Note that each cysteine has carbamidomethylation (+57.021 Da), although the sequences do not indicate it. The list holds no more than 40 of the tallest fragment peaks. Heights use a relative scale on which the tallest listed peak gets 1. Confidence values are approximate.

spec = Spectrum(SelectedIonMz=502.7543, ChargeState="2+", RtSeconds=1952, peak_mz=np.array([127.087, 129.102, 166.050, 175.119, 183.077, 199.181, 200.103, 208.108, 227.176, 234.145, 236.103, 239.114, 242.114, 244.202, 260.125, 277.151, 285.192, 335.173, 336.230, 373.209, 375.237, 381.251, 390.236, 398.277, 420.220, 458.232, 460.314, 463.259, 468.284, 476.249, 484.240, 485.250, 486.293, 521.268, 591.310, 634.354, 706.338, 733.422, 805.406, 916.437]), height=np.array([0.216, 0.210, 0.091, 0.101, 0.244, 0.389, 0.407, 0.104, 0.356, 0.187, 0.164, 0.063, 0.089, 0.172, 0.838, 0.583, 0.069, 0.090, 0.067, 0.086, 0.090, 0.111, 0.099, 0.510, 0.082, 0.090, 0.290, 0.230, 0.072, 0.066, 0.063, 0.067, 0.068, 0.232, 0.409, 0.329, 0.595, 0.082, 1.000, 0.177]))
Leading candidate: AQVDSESLR
Posterior probability: 99%
Mods: none; Molecular formula: C40H69N13O17; Theoretical neutral mass: 1003.4934 Da; Intensity explained: 34%; Cleavages seen: 5 of 8; Source protein: Multidrug efflux system ATP-binding protein Rv1218c (Rv1218c, O86311); Protein's organism: Mycobacterium tuberculosis; Neutral mass: 1003.494 Da
Fragment annotation: y1 = 175.12 | y3 = 375.24 | y5 = 591.31 | y6 = 706.34 | y7 = 805.41 | b2 = 200.10 | y8-17 = 916.44 | y8-18(2+) = 458.23 | b2-17 = 183.08

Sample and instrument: Sample species: Mycobacterium tuberculosis H37Rv. The proteins underwent trypsin digestion. Instrument: Orbitrap Eclipse.